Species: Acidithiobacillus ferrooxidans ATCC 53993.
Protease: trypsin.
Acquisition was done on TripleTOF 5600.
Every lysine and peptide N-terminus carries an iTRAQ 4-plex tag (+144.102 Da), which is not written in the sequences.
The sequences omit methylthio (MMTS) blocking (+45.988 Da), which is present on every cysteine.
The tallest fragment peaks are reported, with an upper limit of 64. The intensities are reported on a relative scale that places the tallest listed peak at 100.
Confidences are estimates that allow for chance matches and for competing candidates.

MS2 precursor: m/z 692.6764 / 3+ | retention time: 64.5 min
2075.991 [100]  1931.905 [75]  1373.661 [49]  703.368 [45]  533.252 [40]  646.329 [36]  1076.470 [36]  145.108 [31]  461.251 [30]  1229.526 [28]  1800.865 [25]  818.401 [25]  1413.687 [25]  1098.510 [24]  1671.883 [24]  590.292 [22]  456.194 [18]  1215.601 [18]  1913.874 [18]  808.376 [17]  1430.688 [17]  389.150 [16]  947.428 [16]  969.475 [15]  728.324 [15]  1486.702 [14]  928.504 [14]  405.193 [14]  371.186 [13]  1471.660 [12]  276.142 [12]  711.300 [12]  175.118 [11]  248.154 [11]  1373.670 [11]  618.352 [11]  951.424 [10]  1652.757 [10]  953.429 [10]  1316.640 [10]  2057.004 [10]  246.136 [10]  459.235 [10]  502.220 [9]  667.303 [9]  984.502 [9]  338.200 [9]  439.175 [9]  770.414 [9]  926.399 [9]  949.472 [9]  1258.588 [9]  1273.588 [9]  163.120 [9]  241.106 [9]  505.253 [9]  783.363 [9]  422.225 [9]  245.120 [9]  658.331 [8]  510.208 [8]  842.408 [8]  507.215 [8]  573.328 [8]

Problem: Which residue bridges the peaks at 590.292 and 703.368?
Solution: The two peaks differ by 113.076; this matches leucine or isoleucine (L/I), residue mass 113.084.

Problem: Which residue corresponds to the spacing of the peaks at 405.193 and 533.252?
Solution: The spacing of 128.059 matches glutamine (Q), whose residue mass is 128.059.

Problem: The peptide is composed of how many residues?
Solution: Number of residues: 16.

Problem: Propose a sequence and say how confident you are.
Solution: MEQLPTREEDIEQASR
Confidence in the match: 0.99

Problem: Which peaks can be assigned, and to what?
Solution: cleaved tag (145.108), y1 (175.118), y2-NH3 (245.120), a1 (248.154), b2 (405.193), y4 (461.251), a3 (505.253), b3 (533.252), y5 (590.292), b4 (646.329), y6 (703.368), internal-PTREED (728.324), b12^2 (808.376), y7 (818.401), y8 (947.428), y9 (1076.470), b10 (1373.661), y12-NH3 (1413.687), y12 (1430.688), y15 (1800.865)

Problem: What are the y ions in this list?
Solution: y1, y4, y5, y6, y7, y8, y9, y12 and y15.

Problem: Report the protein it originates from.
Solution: ArsR family transcriptional regulator (DN052_08400, A0A2W1K384), residues 1 to 16.

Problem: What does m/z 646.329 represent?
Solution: That peak, m/z 646.329, is b4: the first 4 residues (MEQL), charge 1+.

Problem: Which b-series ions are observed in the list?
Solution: b2, b3, b4, b10 and b12.